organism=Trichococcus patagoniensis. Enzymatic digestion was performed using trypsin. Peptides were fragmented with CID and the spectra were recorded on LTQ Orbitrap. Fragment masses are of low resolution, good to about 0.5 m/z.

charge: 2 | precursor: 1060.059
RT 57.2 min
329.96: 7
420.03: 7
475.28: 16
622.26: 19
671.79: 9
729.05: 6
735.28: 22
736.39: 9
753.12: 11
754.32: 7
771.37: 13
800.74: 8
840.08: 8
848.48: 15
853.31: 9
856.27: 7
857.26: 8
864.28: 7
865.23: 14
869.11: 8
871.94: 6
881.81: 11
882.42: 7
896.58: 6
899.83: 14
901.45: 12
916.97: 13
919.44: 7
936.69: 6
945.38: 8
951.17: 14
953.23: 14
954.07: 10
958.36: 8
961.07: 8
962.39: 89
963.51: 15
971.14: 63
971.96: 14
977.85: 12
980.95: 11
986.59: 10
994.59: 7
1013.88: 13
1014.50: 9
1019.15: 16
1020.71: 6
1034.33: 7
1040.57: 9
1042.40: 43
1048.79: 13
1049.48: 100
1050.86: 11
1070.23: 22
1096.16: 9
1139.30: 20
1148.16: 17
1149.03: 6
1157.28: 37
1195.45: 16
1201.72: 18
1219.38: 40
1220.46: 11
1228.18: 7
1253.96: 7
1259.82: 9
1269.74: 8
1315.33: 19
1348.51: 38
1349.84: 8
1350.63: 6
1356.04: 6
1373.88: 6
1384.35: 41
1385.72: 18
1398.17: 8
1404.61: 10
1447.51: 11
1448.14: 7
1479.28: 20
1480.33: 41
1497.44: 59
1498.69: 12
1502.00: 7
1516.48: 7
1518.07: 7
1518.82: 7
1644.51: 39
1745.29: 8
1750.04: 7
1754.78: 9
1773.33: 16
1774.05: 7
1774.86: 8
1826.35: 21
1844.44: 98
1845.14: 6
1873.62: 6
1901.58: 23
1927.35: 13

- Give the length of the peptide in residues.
  It has 21 residues.

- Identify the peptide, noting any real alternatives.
  VVTATEAVEAVSNILM(ox)EAGAK - 99%

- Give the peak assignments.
  735.28 = y7+ | 736.39 = y7+ isotope | 753.12 = b8-H2O+ | 953.23 = b10-H2O+ | 954.07 = b10-H2O+ isotope | 962.39 = y9+ | 963.51 = y9+ isotope | 971.14 = b10+ | 971.96 = b10+ isotope | 1049.48 = y10+ | 1050.86 = precursor-H2O++ | 1070.23 = b11+ | 1139.30 = b12-H2O+ | 1148.16 = y11+ | 1149.03 = y11+ isotope | 1157.28 = b12+ | 1219.38 = y12+ | 1220.46 = y12+ isotope | 1348.51 = y13+ | 1384.35 = b14+ | 1447.51 = y14+ | 1497.44 = b15+ | 1644.51 = b16+ | 1844.44 = b18+ | 1873.62 = a19+ | 1901.58 = b19+

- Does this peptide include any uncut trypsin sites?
  No.